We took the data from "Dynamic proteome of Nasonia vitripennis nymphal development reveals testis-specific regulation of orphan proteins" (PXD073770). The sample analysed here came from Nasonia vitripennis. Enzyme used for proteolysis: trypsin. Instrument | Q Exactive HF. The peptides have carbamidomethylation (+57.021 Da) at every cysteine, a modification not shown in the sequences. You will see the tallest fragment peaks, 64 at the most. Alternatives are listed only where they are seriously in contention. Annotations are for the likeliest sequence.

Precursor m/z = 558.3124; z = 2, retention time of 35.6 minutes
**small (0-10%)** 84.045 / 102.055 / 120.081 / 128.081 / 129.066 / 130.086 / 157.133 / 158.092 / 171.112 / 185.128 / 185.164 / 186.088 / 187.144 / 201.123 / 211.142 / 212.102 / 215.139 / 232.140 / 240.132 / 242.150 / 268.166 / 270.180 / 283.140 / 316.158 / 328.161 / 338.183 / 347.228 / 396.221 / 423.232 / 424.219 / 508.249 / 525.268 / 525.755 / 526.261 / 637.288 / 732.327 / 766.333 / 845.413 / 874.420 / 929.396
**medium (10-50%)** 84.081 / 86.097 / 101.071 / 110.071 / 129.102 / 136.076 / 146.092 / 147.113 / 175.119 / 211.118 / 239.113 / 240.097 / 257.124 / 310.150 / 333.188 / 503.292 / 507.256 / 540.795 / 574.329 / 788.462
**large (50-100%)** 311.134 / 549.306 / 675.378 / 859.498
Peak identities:
- y1, 175.119
- y2, 232.140
- y3, 333.188
- y5, 503.292
- y6, 574.329
- y7, 675.378
- y8, 788.462
- y9, 859.498
- b2, 257.124
- b3, 328.161
- y1-NH3, 158.092
- y3-NH3, 316.158
- b2-H2O, 239.113
- b2-NH3, 240.097
- b3-H2O, 310.150
- b3-NH3, 311.134
- b4-H2O, 423.232
- b4-NH3, 424.219
- b5-NH3, 525.268
- a1, 101.071
- prec-H2O²⁺, 549.306
- internal AG, 129.066
- internal AL-CO, 157.133
- internal GI, 171.112
- internal AL, 185.128
- internal LT-CO, 187.144
- internal LT, 215.139
- internal AGI, 242.150
- imm Q-NH3, 84.045
- imm L/I, 86.097
Top hit: QQALTAGITGR
Confidence: 99%
Alternatives: none found
Modifications: none | Theoretical neutral mass: 1114.6095 Da | Mass error: +0.7 ppm